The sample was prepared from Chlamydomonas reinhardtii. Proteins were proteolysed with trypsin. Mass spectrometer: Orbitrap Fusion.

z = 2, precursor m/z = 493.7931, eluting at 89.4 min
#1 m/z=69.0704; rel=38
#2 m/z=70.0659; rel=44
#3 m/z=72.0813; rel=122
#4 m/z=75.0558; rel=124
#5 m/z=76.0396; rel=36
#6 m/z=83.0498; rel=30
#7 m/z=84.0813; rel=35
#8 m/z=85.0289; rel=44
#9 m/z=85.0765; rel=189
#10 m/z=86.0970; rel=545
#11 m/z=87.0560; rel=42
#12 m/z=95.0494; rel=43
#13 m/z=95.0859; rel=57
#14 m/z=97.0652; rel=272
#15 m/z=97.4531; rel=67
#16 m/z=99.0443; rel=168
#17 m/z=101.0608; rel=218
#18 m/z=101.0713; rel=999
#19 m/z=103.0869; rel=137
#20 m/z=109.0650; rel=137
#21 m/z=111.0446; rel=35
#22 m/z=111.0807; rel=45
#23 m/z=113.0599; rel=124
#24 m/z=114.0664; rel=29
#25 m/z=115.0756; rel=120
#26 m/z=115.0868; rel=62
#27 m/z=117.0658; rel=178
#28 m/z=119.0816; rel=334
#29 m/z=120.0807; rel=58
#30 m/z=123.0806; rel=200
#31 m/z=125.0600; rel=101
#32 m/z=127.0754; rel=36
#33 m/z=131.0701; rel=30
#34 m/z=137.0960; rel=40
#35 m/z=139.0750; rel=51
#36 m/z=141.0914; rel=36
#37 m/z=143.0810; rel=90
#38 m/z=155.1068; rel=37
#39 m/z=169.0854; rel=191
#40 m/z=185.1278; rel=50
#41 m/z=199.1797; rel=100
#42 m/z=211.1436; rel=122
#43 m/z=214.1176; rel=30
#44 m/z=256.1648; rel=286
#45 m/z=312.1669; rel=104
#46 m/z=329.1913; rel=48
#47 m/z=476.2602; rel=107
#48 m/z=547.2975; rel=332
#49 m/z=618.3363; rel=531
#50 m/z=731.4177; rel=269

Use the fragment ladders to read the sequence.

The precursor is at m/z 493.7931, its charge is 2+, and its neutral mass is 985.572 Da.

Start at 19.018 (water plus a proton) and follow the y series from the C-terminus:
y? 329.1913: +310.1735 = a gap, not read here
y? 476.2602: +147.0689 = F
y? 547.2975: +71.0373 = A
y? 618.3363: +71.0388 = A
y? 731.4177: +113.0814 = L/I
The gap from the last y ion to the whole peptide (MH+) is 255.16, which corresponds to perhaps R + V (order unknown)

b-ion series, N-terminus onward, starting at 1.007 (a proton):
b2 143.0810: +142.0737 = perhaps A + A
b3 256.1648: +113.0838 = L/I

Putting the steps together: <gap 142.0737>LLAAF<gap 310.1735>. This is not a full sequence. Any L could be I.

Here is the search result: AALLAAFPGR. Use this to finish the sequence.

142.0737 = AA (calculated 142.074)
310.1735 = PGR (calculated 310.175)
The whole peptide comes to 985.571 Da, against 985.572 measured.

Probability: 0.99
Fragment assignments:
  70.0659 immonium P
  86.0970 immonium L/I
  115.0868 a2
  120.0807 immonium F
  143.0810 b2
  256.1648 b3
  312.1669 y3-17
  329.1913 y3
  476.2602 y4
  547.2975 y5
  618.3363 y6
  731.4177 y7